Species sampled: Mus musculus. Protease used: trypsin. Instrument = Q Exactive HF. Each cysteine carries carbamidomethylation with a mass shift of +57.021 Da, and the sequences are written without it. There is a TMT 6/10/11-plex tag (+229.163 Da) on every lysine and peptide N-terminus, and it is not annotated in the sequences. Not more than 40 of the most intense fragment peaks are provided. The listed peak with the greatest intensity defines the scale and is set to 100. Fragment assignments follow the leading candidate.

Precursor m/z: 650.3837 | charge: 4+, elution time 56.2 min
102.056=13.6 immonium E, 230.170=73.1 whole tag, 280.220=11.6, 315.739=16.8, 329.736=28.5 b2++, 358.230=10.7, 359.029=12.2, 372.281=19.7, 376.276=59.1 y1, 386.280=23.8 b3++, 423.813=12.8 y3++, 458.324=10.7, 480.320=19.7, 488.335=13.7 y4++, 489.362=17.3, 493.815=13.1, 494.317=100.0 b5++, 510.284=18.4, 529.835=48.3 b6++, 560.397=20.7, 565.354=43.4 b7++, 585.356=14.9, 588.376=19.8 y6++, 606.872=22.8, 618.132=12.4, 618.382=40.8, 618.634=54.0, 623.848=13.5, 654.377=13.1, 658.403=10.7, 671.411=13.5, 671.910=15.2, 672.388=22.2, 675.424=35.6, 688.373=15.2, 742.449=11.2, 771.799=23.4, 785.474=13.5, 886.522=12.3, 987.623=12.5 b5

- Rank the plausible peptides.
  KAITDAAM[Oxidation]M[Oxidation]AEELKK
Reliability: 98%

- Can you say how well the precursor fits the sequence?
  Computed m/z 650.3809, giving +4.4 ppm error.